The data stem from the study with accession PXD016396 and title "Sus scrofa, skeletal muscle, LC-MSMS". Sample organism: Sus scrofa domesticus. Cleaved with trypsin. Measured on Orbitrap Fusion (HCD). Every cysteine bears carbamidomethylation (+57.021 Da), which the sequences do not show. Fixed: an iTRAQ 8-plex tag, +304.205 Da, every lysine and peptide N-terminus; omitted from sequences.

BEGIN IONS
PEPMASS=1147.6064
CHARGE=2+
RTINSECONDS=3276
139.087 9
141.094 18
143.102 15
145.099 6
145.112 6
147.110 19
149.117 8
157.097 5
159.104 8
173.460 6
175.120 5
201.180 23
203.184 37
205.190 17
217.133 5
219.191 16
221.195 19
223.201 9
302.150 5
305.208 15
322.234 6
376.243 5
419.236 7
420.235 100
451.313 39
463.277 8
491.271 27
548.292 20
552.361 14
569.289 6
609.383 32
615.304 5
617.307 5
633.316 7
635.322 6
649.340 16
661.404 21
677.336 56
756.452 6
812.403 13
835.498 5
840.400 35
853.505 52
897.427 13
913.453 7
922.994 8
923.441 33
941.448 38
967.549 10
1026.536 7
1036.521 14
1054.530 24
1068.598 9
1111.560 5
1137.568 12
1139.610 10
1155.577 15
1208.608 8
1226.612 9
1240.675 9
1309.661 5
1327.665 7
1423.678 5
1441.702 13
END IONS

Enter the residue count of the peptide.
Residues: 16.

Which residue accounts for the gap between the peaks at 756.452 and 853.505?
A difference of 97.053 is observed; it matches proline (P), residue mass 97.053.

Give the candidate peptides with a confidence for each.
1) DAGEYTITATNPFGTK (99%)

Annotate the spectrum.
451.313 (y1), 552.361 (y2), 609.383 (y3), 756.452 (y4), 853.505 (y5), 967.549 (y6), 1068.598 (y7), 1240.675 (y9), 420.235 (b1), 491.271 (b2), 548.292 (b3), 677.336 (b4), 840.400 (b5), 941.448 (b6), 1054.530 (b7), 1155.577 (b8), 1226.612 (b9), 1327.665 (b10), 1441.702 (b11), 835.498 (y5-H2O), 923.441 (b6-H2O), 1036.521 (b7-H2O), 1137.568 (b8-H2O), 1208.608 (b9-H2O), 1309.661 (b10-H2O), 1423.678 (b11-H2O), 463.277 (a2), 649.340 (a4), 812.403 (a5), 913.453 (a6), 1026.536 (a7), 302.150 (internal-PFG), 305.208 (tag ion)

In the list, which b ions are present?
b1, b2, b3, b4, b5, b6, b7, b8, b9, b10 and b11.